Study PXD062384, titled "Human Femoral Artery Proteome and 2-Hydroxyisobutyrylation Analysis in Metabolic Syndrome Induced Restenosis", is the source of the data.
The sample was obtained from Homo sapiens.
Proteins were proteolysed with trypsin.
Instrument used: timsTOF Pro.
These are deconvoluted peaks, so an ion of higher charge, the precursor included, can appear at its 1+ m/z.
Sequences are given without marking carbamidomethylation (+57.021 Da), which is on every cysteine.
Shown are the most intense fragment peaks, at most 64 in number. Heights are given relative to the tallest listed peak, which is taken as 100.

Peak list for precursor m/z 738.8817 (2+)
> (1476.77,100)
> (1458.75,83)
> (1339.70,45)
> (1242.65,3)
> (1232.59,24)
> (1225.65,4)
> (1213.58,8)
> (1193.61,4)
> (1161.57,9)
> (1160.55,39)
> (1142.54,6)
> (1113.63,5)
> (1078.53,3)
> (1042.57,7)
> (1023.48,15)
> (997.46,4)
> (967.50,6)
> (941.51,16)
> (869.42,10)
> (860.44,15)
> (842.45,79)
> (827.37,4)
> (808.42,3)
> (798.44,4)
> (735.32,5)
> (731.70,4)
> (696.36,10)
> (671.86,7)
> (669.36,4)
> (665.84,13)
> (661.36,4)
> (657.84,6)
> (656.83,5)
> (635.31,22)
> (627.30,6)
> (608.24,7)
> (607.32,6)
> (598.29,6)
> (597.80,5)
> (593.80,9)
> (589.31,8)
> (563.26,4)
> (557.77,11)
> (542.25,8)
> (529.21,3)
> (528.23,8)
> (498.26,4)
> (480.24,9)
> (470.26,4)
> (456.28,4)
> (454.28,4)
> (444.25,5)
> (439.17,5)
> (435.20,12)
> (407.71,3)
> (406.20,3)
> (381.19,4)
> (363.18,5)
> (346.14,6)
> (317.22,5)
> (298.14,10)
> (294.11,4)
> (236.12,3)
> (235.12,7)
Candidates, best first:
* HPEATVPQYHAVK | near certain
Formula: C67H101N19O19
Precursor error: -2.2 ppm
Explained intensity: 58%
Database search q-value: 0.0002
Measured neutral mass: 1475.749 Da
Order not fixed by the main ion series: P7-Q8, A11-V12
Interpreted peaks:
> (1476.77,100) precursor
> (1458.75,83) ?
> (1339.70,45) y12
> (1242.65,3) y11
> (1232.59,24) ?
> (1225.65,4) y11-NH3
> (1213.58,8) b11-H2O
> (1193.61,4) ?
> (1161.57,9) ?
> (1160.55,39) b10
> (1142.54,6) b10-H2O
> (1113.63,5) y10
> (1078.53,3) ?
> (1042.57,7) y9
> (1023.48,15) b9
> (997.46,4) ?
> (967.50,6) ?
> (941.51,16) y8
> (869.42,10) ?
> (860.44,15) b8
> (842.45,79) y7
> (827.37,4) ?
> (808.42,3) ?
> (798.44,4) ?
> (735.32,5) ?
> (731.70,4) ?
> (696.36,10) ?
> (671.86,7) ?
> (669.36,4) ?
> (665.84,13) b12^2+
> (661.36,4) y12-H2O^2+
> (657.84,6) ?
> (656.83,5) b12-H2O^2+
> (635.31,22) b6
> (627.30,6) ?
> (608.24,7) ?
> (607.32,6) a6
> (598.29,6) ?
> (597.80,5) ?
> (593.80,9) ?
> (589.31,8) ?
> (563.26,4) ?
> (557.77,11) ?
> (542.25,8) ?
> (529.21,3) ?
> (528.23,8) ?
> (498.26,4) int(PEATV)
> (480.24,9) ?
> (470.26,4) ?
> (456.28,4) ?
> (454.28,4) y4
> (444.25,5) ?
> (439.17,5) ?
> (435.20,12) b4
> (407.71,3) ?
> (406.20,3) ?
> (381.19,4) ?
> (363.18,5) ?
> (346.14,6) ?
> (317.22,5) y3
> (298.14,10) int(PEA)
> (294.11,4) ?
> (236.12,3) ?
> (235.12,7) b2